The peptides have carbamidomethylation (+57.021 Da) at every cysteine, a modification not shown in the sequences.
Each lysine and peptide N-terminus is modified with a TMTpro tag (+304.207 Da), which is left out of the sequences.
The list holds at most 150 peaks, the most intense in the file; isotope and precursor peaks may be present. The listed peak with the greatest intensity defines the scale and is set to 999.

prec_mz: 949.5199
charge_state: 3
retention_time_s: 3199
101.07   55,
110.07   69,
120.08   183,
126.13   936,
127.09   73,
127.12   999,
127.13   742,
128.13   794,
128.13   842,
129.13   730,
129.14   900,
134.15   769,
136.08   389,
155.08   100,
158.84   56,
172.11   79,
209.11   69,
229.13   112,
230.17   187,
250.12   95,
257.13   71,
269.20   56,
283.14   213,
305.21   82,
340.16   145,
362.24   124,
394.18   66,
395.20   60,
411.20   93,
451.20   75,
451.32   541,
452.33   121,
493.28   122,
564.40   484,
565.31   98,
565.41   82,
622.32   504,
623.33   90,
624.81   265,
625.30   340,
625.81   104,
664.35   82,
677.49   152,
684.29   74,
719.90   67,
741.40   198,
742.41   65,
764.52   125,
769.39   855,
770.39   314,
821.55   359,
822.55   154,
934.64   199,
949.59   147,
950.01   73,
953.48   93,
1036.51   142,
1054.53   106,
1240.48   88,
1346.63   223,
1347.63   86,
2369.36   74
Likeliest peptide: GMEFPSTYEVGPGQQLGSILK - 0.99
Chemical formula: C116[13C]14H206N26[15N]4O38S
Mass error: +6.9 ppm
Explained intensity: 86%
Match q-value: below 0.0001
Protein's organism: Mus musculus
Measured neutral mass: 2845.538 Da
Order not shown by the fragments: P5-S6, Y8-E9, V10-Q15
Ions assigned: 451.32 (y1) | 564.40 (y2) | 677.49 (y3) | 764.52 (y4) | 821.55 (y5) | 934.64 (y6) | 362.24 (b1) | 493.28 (b2) | 622.32 (b3) | 769.39 (b4) | 953.48 (b6) | 1054.53 (b7) | 1346.63 (b9) | 1036.51 (b7-H2O) | 741.40 (a4) | 127.09 (internal-GP-CO) | 155.08 (internal-GP) | 229.13 (internal-QQ-CO) | 257.13 (internal-QQ) | 283.14 (internal-PGQ) | 340.16 (internal-GPGQ) | 411.20 (internal-PGQQ) | 101.07 (Imm-Q) | 120.08 (Imm-F) | 136.08 (Imm-Y) | 305.21 (intact tag) | 126.13 (reporter) | 127.12 (reporter) | 127.13 (reporter) | 128.13 (reporter) | 128.13 (reporter) | 129.13 (reporter) | 129.14 (reporter) | 134.15 (reporter) | 452.33 (y1 isotope) | 565.41 (y2 isotope) | 623.33 (b3 isotope) | 742.41 (a4 isotope) | 770.39 (b4 isotope) | 822.55 (y5 isotope) | 1347.63 (b9 isotope)

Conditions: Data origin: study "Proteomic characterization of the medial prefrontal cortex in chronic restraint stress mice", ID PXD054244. Taxonomy: Mus musculus. Sample conditions: material: medial prefrontal cortex. Cleaved with trypsin. Spectrometer: Orbitrap Fusion Lumos.